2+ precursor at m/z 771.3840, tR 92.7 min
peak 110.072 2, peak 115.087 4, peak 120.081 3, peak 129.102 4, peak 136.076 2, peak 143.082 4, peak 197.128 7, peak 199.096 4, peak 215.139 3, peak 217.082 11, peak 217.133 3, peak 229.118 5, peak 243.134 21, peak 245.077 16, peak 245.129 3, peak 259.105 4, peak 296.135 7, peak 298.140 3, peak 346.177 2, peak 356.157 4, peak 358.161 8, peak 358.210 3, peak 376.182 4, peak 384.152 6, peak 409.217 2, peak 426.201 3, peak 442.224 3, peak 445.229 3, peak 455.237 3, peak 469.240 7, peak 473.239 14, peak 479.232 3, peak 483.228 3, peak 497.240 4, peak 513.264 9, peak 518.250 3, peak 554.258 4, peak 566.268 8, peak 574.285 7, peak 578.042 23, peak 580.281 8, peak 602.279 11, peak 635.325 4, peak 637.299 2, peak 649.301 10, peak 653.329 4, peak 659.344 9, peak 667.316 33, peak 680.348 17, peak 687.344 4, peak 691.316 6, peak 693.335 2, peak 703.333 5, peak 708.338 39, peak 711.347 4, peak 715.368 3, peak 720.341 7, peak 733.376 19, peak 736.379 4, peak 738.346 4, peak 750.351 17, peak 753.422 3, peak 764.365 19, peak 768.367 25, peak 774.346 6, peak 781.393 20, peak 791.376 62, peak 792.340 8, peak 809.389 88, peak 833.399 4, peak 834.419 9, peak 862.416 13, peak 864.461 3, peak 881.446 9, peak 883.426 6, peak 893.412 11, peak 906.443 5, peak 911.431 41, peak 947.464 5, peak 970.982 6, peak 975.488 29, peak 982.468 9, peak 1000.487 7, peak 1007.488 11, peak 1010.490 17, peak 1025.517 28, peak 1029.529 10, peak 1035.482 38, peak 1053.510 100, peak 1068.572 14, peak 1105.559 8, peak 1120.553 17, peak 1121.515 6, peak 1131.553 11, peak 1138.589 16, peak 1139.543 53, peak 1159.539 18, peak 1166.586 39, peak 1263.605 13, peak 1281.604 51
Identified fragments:
| m/z | ion |
|---|---|
| 110.072 | Imm-H |
| 115.087 | a2 |
| 120.081 | Imm-F |
| 143.082 | b2 |
| 217.082 | int(DE-CO) |
| 217.133 | int(PF-CO) |
| 229.118 | int(LD) |
| 243.134 | y2-H2O |
| 245.077 | int(DE) |
| 245.129 | int(PF) |
| 259.105 | int(SGN) |
| 296.135 | int(GHT) |
| 346.177 | int(TPF) |
| 358.161 | y3-H2O |
| 358.210 | int(PFL) |
| 384.152 | b5-NH3 |
| 409.217 | int(LGHT) |
| 473.239 | int(PFLD) |
| 497.240 | b6-NH3 |
| 518.250 | b11-H2O(2+) |
| 554.258 | b7-NH3 |
| 602.279 | int(PFLDE) |
| 680.348 | a8 |
| 691.316 | b8-NH3 |
| 708.338 | b8 |
| 715.368 | y6-H2O |
| 733.376 | y6 |
| 781.393 | a9 |
| 791.376 | b9-H2O |
| 809.389 | b9 |
| 834.419 | y7 |
| 906.443 | b10 |
| 1010.490 | y9-H2O |
| 1025.517 | a11 |
| 1053.510 | b11 |
| 1166.586 | b12 |
| 1263.605 | b13-H2O |
Putative peptide: AASGNLGHTPFLDEL
Confidence in the match: 0.99
Intensity explained: 47% | Backbone bonds with an ion: 6 of 14 | Termini: one end was not made by the enzyme

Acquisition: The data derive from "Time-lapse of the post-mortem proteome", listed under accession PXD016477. The sample was taken from Mus musculus. Conditions of this sample: strain: CBB6F1; material: mandible (dentary); genotype: wild type; treatment: post-mortem at 21 °C; time: 24 h post-mortem. Cleavage enzyme: trypsin. The spectra were recorded on Q Exactive.